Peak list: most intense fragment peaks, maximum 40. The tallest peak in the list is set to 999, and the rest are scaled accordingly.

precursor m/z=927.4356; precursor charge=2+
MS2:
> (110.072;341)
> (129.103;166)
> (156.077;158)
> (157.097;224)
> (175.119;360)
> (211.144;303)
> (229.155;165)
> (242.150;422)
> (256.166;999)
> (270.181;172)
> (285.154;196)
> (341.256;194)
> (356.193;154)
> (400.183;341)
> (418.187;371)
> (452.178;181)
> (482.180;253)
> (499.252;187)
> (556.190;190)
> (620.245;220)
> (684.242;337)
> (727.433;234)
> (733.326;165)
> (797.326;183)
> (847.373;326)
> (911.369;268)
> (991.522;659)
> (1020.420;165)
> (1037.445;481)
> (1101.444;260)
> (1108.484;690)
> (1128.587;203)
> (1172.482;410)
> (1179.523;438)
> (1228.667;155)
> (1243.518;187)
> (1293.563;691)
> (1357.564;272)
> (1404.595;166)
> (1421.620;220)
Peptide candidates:
1) VGVLQNAAW[Trp->Kynurenin]NLSDM[Oxidation]C[Carbamidomethyl]R - 0.90
Modified residues: oxidation to kynurenine on W9, oxidation on M14 and carbamidomethylation on C15
Molecular formula: C76H124N24O26S2
Monoisotopic mass: 1852.8560 Da
Intensity explained: 65%
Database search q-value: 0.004
Observed mass: 1852.857 Da
Ion assignments:
175.119 y(1)
482.180 y(3)
684.242 y(5)
797.326 y(6)
911.369 y(7)
1101.444 y(8)
1172.482 y(9)
1243.518 y(10)
1357.564 y(11)
157.097 b(2)
256.166 b(3)
418.187 y(3)-CH4SO
620.245 y(5)-CH4SO
733.326 y(6)-CH4SO
847.373 y(7)-CH4SO
1037.445 y(8)-CH4SO
1108.484 y(9)-CH4SO
1179.523 y(10)-CH4SO
1293.563 y(11)-CH4SO
1421.620 y(12)-CH4SO
129.103 a(2)
270.181 int(GVL)
356.193 int(LQN)

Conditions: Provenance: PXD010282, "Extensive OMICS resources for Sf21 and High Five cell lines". Species in the dataset: Spodoptera frugiperda and Trichoplusia ni. The digest was prepared with trypsin. Fragment peaks have been charge-reduced to 1+ wherever their charge could be determined.